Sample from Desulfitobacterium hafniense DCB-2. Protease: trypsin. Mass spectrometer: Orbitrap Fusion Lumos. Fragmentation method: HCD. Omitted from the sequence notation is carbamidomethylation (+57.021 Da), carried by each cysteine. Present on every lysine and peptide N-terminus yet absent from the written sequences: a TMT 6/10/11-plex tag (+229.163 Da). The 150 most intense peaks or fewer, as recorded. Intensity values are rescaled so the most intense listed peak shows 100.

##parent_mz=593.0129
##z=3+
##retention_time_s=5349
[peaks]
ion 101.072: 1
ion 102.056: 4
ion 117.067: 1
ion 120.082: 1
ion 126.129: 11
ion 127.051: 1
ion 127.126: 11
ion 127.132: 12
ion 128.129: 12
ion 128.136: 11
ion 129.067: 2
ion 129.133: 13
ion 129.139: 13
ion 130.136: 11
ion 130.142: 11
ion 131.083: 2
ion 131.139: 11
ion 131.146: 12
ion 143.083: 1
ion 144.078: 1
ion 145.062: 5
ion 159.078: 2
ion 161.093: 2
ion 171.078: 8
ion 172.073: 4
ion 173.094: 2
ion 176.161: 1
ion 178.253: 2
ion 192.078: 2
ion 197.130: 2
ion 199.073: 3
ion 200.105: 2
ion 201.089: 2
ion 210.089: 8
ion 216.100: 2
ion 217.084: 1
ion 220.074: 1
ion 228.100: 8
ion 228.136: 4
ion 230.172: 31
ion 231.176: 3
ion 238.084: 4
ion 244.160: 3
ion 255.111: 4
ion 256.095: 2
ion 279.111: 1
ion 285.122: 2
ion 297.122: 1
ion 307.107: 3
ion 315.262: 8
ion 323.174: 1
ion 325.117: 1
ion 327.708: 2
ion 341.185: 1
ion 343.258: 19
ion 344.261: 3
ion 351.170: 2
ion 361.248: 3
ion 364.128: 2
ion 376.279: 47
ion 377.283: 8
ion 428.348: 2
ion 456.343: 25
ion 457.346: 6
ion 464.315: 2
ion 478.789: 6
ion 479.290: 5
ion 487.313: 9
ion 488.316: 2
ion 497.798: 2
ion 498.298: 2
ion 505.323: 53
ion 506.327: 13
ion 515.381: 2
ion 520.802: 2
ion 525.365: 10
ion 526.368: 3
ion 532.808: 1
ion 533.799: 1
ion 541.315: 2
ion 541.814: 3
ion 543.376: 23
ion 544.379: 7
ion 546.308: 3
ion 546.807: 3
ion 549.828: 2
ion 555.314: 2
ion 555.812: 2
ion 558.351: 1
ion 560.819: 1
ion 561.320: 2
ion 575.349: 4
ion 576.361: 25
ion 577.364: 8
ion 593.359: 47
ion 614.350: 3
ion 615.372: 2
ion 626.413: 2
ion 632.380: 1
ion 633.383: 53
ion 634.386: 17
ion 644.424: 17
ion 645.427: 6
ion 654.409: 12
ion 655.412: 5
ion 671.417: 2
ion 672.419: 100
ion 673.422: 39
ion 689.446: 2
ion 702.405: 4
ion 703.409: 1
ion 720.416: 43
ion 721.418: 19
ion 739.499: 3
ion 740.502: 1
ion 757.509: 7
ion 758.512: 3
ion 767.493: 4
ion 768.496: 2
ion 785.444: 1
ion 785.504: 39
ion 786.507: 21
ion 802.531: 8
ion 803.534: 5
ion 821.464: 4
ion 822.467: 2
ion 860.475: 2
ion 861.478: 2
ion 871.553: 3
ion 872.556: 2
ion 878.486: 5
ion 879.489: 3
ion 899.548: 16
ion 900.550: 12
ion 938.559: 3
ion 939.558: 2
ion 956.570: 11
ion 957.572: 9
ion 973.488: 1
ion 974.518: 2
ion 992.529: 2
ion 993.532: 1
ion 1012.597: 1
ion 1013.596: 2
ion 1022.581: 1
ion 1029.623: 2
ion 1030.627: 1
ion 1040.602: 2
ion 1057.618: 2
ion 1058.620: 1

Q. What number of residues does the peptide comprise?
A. It contains 13 residues.

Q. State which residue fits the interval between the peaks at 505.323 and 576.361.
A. The peaks are 71.038 apart, matching alanine (A) with residue mass 71.037.

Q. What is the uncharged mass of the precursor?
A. 1776.017 Da, from (m/z − 1.00728) × 3.

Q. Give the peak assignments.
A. 376.279 y1+, 505.323 y2+, 576.361 y3+, 633.383 y4+, 720.416 y5+, 821.464 y6+, 878.486 y7+, 992.529 y8+, 343.258 b1+, 456.343 b2+, 543.376 b3+, 672.419 b4+, 785.504 b5+, 899.548 b6+, 956.570 b7+, 1057.618 b8+, 487.313 y2-H2O+, 244.160 y2-H2O++, 558.351 y3-H2O+, 615.372 y4-H2O+, 702.405 y5-H2O+, 860.475 y7-H2O+, 974.518 y8-H2O+, 525.365 b3-H2O+, 654.409 b4-H2O+, 767.493 b5-H2O+, 938.559 b7-H2O+, 315.262 a1+, 428.348 a2+, 515.381 a3+, 644.424 a4+, 757.509 a5+, 871.553 a6+, 1029.623 a8+, 101.072 internal GA-CO, 117.067 internal SG-CO, 127.051 internal SG-H2O, 129.067 internal GA, 131.083 internal GT-CO, 144.078 internal NG-CO, 145.062 internal SG, 159.078 internal GT, 172.073 internal NG, 173.094 internal AE-CO, 199.073 internal SE-H2O, 201.089 internal AE, 216.100 internal SGA, 217.084 internal SE, 228.136 internal LN, 102.056 imm(E), 230.172 intact tag, 126.129 reporter, 127.126 reporter, 127.132 reporter, 128.129 reporter, 128.136 reporter, 129.133 reporter, 129.139 reporter, 130.136 reporter, 130.142 reporter, 131.139 reporter, 131.146 reporter, 231.176 intact tag M+1, 344.261 b1+ M+1, 377.283 y1+ M+1, 457.346 b2+ M+1, 488.316 y2-H2O+ M+1, 506.327 y2+ M+1, 526.368 b3-H2O+ M+1, 544.379 b3+ M+1, 577.364 y3+ M+1, 634.386 y4+ M+1, 645.427 a4+ M+1, 655.412 b4-H2O+ M+1, 673.422 b4+ M+1, 703.409 y5-H2O+ M+1, 721.418 y5+ M+1, 758.512 a5+ M+1, 768.496 b5-H2O+ M+1, 786.507 b5+ M+1, 822.467 y6+ M+1, 861.478 y7-H2O+ M+1, 872.556 a6+ M+1, 879.489 y7+ M+1, 900.550 b6+ M+1, 939.558 b7-H2O+ M+1, 957.572 b7+ M+1, 993.532 y8+ M+1, 1030.627 a8+ M+1, 1058.620 b8+ M+1

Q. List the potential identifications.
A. ILSELNGTSGAEK - 0.99

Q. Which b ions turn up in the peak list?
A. b1, b2, b3, b4, b5, b6, b7 and b8.

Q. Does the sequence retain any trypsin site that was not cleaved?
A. Zero.

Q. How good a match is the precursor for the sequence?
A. Since the calculated m/z is 593.0084, the error works out to +7.5 ppm.

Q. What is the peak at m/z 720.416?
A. At m/z 720.416: y5+, corresponding to the last 5 residues (SGAEK), charge 1+.